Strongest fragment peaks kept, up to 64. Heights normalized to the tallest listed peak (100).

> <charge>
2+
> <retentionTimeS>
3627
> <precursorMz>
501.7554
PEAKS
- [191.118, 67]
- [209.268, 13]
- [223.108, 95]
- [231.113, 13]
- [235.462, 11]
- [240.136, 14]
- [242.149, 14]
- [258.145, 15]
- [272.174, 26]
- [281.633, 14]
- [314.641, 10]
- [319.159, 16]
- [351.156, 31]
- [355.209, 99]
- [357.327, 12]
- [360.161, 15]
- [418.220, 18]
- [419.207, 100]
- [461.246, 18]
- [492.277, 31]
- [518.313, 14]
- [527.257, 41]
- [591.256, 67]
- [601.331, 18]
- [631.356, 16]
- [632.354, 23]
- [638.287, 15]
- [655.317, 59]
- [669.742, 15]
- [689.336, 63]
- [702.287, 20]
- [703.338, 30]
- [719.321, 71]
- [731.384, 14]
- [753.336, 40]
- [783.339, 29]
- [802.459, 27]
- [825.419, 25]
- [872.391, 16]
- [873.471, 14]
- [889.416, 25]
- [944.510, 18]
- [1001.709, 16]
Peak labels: y(3) +PM(ox)R 419.207, y(5) +GD 591.256, y(6) +Q 719.321, y(6)++ 360.161, y(8) +GI 889.416, y(3)-CH4SO 355.209, y(5)-CH4SO 527.257, y(6)-CH4SO 655.317, y(6)-NH3 702.287, y(6)-H2O++ 351.156, y(8)-CH4SO 825.419, y(8)-NH3 872.391
Possible peptides:
* LGIQGDPM(ox)R | near certain
Modifications: oxidation on M8 | Intensity explained: 44% | Bonds covered: 4 of 8 | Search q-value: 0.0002 | Protein: magnesium chelatase (CT1955, H2VFJ5) | Organism: Chlorobaculum tepidum | Residues the ladder does not order: G2-I3, G5-D6, P7-R9

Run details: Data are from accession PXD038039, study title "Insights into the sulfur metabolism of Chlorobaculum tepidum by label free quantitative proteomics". The sample is from Chlorobaculum tepidum TLS. Conditions of this sample: material: whole cell lysate; time: 20 hours post incubation. Enzyme used for proteolysis: trypsin. Dissociation method: HCD.